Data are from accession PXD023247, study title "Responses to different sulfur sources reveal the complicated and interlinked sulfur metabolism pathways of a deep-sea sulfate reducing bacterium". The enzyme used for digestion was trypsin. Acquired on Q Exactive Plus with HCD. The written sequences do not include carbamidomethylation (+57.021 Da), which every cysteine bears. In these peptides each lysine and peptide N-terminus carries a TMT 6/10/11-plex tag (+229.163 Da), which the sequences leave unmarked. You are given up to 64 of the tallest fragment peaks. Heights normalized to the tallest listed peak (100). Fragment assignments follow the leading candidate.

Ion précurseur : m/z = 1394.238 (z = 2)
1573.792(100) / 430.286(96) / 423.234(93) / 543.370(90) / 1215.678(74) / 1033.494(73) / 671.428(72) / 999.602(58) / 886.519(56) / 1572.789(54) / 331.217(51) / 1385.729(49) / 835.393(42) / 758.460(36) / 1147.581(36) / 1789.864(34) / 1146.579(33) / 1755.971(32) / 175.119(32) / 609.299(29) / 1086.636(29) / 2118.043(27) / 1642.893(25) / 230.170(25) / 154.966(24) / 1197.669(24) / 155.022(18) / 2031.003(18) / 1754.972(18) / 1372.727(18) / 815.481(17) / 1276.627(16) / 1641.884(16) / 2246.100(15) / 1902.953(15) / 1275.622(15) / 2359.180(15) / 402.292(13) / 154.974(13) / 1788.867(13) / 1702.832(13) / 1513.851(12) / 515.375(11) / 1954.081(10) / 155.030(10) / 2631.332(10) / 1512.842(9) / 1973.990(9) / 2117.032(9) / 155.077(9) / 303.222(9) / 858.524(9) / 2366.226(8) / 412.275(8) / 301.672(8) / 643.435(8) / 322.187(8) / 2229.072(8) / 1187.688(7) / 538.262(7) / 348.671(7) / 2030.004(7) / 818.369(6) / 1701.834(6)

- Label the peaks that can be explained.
  y1 +R = 175.119, y2 +F = 322.187, y3 +T = 423.234, y4 +D = 538.262, y5 +A = 609.299, y7 +PE = 835.393, y9 +PT = 1033.494, y10 +L = 1146.579, y11 +E = 1275.622, y14 +PSI = 1572.789, y15 +E = 1701.834, y16 +S = 1788.867, y19 +GAL = 2030.004, y20 +S = 2117.032, b1 +T = 331.217, b2 +V = 430.286, b3 +I = 543.370, b4 +Q = 671.428, b5 +S = 758.460, b6 +G = 815.481, b7 +A = 886.519, b8 +L = 999.602, b9 +S = 1086.636, b10 +E = 1215.678, b13 +PSI = 1512.842, b14 +E = 1641.884, b15 +L = 1754.972, y7-NH3 = 818.369, b2-H2O = 412.275, b10-H2O = 1197.669, a1 = 303.222, a2 = 402.292, a3 = 515.375, a4 = 643.435, a7 = 858.524, a10 = 1187.688, precursor-NH3^2+ = 1385.729, tag ion = 230.170, y10 13C = 1147.581, y11 13C = 1276.627, b13 13C = 1513.851, y14 13C = 1573.792, b14 13C = 1642.893, b15 13C = 1755.971

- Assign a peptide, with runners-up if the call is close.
  TVIQSGALSEPSIELPTPEADTFR (prob. 0.99)

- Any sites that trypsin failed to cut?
  Missed cleavages: none.